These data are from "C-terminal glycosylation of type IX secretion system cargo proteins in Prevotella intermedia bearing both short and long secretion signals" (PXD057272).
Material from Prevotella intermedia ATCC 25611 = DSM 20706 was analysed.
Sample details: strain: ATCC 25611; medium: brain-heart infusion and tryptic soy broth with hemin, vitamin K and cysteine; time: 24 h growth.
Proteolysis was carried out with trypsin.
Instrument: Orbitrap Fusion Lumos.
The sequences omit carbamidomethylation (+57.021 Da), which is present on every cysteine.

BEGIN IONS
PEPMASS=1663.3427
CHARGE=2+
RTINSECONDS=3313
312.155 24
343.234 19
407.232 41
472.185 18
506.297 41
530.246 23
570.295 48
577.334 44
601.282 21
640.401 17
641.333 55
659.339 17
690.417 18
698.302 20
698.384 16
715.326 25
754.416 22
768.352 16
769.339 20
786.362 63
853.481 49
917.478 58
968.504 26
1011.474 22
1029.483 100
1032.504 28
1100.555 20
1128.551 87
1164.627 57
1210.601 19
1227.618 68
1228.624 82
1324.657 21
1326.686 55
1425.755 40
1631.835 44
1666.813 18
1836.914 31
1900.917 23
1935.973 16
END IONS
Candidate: ASLEEANAKDVVVVGINDLCPVDYLAYM(ox)LK - very strong, 99%
Error: +2.6 ppm
Bonds covered: 16 of 29
Neutral mass: 3324.671 Da
Residues the ladder does not order: A1-E5, K9-D10, G15-C20, P21-V22, M28-K30
Ions assigned: 312.155 [internal-PVD], 343.234 [y3-CH4SO], 407.232 [y3], 472.185 [internal-CPVD], 506.297 [y4-CH4SO], 530.246 [b5], 570.295 [y4], 577.334 [y5-CH4SO], 601.282 [b6], 641.333 [y5], 659.339 [internal-PVDYLA], 690.417 [y6-CH4SO], 698.302 [b7-NH3], 715.326 [b7], 754.416 [y6], 768.352 [b8-H2O], 769.339 [b8-NH3], 786.362 [b8], 853.481 [y7-CH4SO], 917.478 [y7], 968.504 [y8-CH4SO], 1011.474 [b10-H2O], 1029.483 [b10], 1032.504 [y8], 1100.555 [a11], 1128.551 [b11], 1164.627 [y10-CH4SO], 1210.601 [b12-NH3], 1227.618 [b12], 1228.624 [y10], 1324.657 [y11-CH4SO], 1326.686 [b13], 1425.755 [b14], 1666.813 [y14-CH4SO], 1836.914 [y16-CH4SO], 1900.917 [y16]